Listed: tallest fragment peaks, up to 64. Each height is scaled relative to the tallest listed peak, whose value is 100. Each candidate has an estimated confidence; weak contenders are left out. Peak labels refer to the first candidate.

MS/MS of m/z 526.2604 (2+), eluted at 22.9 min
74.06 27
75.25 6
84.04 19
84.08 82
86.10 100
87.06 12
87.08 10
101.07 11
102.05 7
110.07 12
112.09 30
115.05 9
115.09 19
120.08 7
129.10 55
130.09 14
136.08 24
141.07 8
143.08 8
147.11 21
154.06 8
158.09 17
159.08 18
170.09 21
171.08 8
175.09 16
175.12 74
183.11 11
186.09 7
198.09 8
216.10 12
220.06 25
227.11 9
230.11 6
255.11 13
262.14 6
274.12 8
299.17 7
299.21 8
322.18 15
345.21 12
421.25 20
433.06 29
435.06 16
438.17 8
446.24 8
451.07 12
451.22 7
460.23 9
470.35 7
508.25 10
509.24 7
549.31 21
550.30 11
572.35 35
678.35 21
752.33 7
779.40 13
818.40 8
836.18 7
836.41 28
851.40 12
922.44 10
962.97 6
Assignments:
175.12: y1
322.18: y2
421.25: y3
549.31: y4
678.35: y5
779.40: y6
836.41: y7
115.05: b2
216.10: b3
158.09: y1-NH3
818.40: y7-H2O
460.23: y8-H2O++
198.09: b3-H2O
255.11: b4-H2O
87.06: a2
74.06: imm T
84.04: imm E-H2O
101.07: imm Q
102.05: imm E
112.09: imm R-NH3
120.08: imm F
Leading candidate: GGTGTEQVFR
Chance of being right: 99%
Formula: C44H70N14O16; Calculated mass: 1050.5094 Da; Error: -3.0 ppm; Intensity explained: 35%; Bonds covered: 8 of 9; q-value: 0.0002; Taxon: Nitrospira moscoviensis; Order not shown by the fragments: none

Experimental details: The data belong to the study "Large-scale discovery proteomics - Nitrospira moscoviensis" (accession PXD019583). Material from Nitrospira moscoviensis was analysed. Enzymatic digestion was performed using trypsin. Recorded on Q Exactive.